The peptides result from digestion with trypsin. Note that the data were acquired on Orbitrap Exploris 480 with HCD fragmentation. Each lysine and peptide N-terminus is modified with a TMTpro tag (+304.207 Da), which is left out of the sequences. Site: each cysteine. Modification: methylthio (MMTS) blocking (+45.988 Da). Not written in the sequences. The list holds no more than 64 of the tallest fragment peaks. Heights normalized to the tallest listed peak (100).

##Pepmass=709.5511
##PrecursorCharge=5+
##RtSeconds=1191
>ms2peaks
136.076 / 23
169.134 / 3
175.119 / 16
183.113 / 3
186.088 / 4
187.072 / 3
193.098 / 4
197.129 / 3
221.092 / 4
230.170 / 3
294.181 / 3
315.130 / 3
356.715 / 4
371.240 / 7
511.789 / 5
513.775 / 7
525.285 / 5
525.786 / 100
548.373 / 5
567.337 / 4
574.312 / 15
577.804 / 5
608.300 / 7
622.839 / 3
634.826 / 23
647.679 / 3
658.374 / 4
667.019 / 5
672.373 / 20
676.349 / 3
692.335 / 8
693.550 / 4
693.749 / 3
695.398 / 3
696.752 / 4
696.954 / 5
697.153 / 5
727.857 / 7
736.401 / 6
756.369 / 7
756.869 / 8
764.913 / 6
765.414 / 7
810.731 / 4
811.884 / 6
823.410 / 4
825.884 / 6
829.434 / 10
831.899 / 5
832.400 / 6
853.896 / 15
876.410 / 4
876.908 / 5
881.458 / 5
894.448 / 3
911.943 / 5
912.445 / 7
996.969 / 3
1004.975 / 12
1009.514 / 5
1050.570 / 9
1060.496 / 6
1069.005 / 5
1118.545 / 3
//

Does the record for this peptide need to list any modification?
Yes, modified as follows: oxidation on M14.

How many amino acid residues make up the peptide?
The peptide has 30 residues.

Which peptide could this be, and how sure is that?
RPQYSNPPVQGEVM[Oxidation]EGADNQGAGEQGRPVR
Probability correct: 0.99

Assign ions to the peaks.
y(1) (175.12); y(3) (371.24); y(6)^2 (356.72); y(10)^2 (513.78); y(11)^2 (577.80); y(12)^2 (634.83); y(13)^2 (692.34); y(14)^2 (727.86); y(15)^2 (756.37); b(6) (1050.57); b(6)^2 (525.79); b(7)^2 (574.31); b(8)^2 (622.84); b(9)^2 (672.37); b(10)^2 (736.40); b(11)^2 (764.91); b(12)^2 (829.43); y(5)-NH3 (567.34); y(6)-NH3 (695.40); y(8)-NH3 (881.46); y(10)-NH3 (1009.51); y(16)-H2O^2 (811.88); prec-CH4SO^5 (696.75); int(PV-CO) (169.13); int(QG) (186.09); int(GE) (187.07); int(PV) (197.13); int(PPV) (294.18); int(QGE) (315.13); int(PPVQGE) (608.30); imm. Y (136.08); prec-CH4SO^5 13C (696.95); prec-CH4SO^5 13C2 (697.15); y(15)^2 13C (756.87); b(11)^2 13C (765.41)

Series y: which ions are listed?
y1, y3, y6, y10, y11, y12, y13, y14 and y15.

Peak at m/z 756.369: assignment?
Assignment for m/z 756.369: y(15)^2, i.e. the last 15 residues (GADNQGAGEQGRPVR), charge 2+.